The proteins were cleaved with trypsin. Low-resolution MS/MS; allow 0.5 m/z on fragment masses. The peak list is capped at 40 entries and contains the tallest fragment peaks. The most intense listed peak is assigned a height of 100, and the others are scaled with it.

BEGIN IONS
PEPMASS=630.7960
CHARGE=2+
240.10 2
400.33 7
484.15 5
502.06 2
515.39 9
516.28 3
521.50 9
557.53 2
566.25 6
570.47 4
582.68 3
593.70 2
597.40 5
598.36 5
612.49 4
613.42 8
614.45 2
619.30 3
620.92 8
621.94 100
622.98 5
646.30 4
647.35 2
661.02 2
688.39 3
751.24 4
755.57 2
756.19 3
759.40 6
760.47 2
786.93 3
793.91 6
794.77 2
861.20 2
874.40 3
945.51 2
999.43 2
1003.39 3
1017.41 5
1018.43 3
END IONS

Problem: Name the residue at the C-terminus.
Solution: That is lysine (K).

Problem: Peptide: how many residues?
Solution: It contains 10 residues.

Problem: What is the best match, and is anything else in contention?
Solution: EQEDLMDRPK (99%)

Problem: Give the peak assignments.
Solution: prec-H2O^2 621.94; y4 515.39; y3 400.33; y9^2 566.25; y6 759.40; b4-H2O 484.15; b8 1017.41; y5 646.30; b8 iso1 1018.43; y4 iso1 516.28; y8 1003.39; y7 874.40; b7 861.20; b2-H2O 240.10; y5 iso1 647.35; y6 iso1 760.47; b8-H2O 999.43